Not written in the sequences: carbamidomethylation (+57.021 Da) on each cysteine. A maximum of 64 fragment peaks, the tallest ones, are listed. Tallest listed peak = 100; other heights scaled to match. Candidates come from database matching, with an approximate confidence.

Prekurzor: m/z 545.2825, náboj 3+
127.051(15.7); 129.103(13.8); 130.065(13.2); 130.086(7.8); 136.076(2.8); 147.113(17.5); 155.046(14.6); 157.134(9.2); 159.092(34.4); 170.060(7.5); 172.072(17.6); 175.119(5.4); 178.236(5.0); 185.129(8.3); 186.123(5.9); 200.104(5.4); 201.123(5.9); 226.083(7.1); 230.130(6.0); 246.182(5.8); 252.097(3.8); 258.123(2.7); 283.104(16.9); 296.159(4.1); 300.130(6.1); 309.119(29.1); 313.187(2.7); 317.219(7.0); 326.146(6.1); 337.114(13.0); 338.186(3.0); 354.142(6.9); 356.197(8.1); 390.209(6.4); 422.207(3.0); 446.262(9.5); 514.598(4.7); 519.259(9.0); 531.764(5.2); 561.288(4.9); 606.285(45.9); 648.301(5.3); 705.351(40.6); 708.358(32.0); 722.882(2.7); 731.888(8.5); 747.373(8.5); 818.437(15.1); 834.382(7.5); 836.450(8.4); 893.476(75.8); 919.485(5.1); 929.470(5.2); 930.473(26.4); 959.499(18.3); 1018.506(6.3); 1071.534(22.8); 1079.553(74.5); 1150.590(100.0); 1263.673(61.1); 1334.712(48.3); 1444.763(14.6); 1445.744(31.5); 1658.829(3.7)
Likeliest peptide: GNQALAWGKFDEAVK (prob. 99%)
PTMs: none
Formula: C74H112N20O22
Theoretical neutral mass: 1632.8260 Da
Error: -0.2 ppm
Bonds covered: 13 of 14
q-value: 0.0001
Protein match: Stress-induced-phosphoprotein 1 (LOC113497453, A0A7E5VWU5)
Protein's organism: Trichoplusia ni
Observed mass: 1632.826 Da
Fragment assignments:
ion	m/z
y1-H2O+	129.10
y1-NH3+	130.09
y1+	147.11
b2-NH3+	155.05
AL-CO internal	157.13
immonium W	159.09
b2+	172.07
AL internal	185.13
GK internal	186.12
QA internal	200.10
AW-CO internal	230.13
y2+	246.18
AW internal	258.12
b3-NH3+	283.10
b3+	300.13
QAL internal	313.19
y3+	317.22
b4-NH3+	354.14
y4+	446.26
y9-NH3++	531.76
y5+	561.29
y6+	708.36
y13-H2O++	722.88
y13++	731.89
y7-H2O+	818.44
y7+	836.45
y8+	893.48
y9+	1079.55
y10+	1150.59
y11+	1263.67
y12+	1334.71
y13-H2O+	1444.76
y13-NH3+	1445.74

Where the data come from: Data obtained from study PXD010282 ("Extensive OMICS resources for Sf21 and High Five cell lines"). Species listed for the study: Spodoptera frugiperda and Trichoplusia ni. Digestion protease: trypsin. Fragment peaks have been charge-reduced to 1+ wherever their charge could be determined.